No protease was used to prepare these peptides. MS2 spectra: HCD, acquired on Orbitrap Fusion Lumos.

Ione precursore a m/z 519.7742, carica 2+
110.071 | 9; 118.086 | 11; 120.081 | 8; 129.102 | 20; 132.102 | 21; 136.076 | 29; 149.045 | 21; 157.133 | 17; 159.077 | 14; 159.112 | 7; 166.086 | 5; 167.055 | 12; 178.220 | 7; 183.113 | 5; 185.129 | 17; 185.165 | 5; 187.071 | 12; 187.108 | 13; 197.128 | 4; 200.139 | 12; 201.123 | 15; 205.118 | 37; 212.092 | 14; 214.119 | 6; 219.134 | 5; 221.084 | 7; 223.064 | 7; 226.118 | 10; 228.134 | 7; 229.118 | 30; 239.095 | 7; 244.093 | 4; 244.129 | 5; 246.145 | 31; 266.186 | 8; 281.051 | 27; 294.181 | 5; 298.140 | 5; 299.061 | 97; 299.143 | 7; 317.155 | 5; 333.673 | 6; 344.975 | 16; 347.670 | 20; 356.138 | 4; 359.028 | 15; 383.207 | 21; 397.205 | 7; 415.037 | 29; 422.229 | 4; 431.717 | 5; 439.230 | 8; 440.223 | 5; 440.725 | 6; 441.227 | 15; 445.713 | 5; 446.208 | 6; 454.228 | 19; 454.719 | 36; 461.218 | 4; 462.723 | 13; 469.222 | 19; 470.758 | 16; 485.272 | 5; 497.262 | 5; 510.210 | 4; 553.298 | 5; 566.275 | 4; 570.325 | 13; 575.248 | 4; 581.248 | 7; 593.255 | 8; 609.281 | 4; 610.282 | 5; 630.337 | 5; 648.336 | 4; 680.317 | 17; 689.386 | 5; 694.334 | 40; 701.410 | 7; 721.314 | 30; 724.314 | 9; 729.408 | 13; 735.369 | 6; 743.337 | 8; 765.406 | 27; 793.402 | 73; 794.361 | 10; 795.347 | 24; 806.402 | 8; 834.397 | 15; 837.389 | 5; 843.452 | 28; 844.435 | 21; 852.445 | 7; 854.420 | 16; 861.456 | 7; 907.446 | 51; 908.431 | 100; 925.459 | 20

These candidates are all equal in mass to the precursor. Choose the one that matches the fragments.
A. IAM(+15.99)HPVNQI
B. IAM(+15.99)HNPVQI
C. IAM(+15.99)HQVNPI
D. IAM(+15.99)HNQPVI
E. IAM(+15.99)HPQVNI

Pick E, IAM(+15.99)HPQVNI. Tally of matched b and y ions: 9 for A, 9 for B, 9 for C, 8 for D and 14 for E.

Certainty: 0.99
Matched peaks: 110.071 (immonium H), 132.102 (y1), 157.133 (a2), 185.129 (b2), 228.134 (y2-H2O), 229.118 (y2-NH3), 246.145 (y2), 347.670 (b6++), 356.138 (int. AM(+15.99)H), 397.205 (b7++), 439.230 (int. PQVN), 441.227 (a4), 445.713 (b8-NH3++), 454.228 (b8++), 454.719 (y8-NH3++), 469.222 (b4), 510.210 (int. M(+15.99)HPQ), 553.298 (y5-NH3), 566.275 (b5), 570.325 (y5), 630.337 (b6-CH4SO), 694.334 (b6), 729.408 (b7-CH4SO), 765.406 (a7), 793.402 (b7), 837.389 (y7-NH3), 843.452 (b8-CH4SO), 854.420 (y7), 861.456 (y8-CH4SO), 907.446 (b8), 908.431 (y8-NH3), 925.459 (y8)